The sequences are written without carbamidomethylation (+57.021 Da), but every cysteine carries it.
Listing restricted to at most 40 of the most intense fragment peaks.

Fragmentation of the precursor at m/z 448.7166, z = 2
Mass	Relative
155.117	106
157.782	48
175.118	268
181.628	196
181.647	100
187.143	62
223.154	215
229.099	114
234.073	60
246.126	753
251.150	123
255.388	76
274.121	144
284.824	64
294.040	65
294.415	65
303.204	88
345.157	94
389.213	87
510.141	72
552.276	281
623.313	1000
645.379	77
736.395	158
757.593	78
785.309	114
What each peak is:
175.118  y(1)
389.213  y(3)
552.276  y(4)
623.313  y(5)
736.395  y(6)
274.121  b(2)
345.157  b(3)
246.126  a(2)
ID: CLAYVDR (99%)
Modifications: only the fixed ones
Formula: C38H61N11O12S
Calculated mass: 895.4222 Da
Error: -3.9 ppm
Explained intensity: 62%
Bonds covered: 5 of 6
Protein match: Valine/tyrosine/tryptophan amino-acid permease 1 (TAT1, P38085)
Position in protein: 412-418
Organism: Saccharomyces cerevisiae
Observed mass: 895.419 Da
Order not fixed by the main ion series: V5-D6

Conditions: The specimen is from Saccharomyces cerevisiae. The sample: strain: BY4741; material: isolated vacuoles; genotype: vps35 deletion; time: stationary phase. Cleaved with trypsin. Fragmentation by HCD; spectra measured on Orbitrap Eclipse.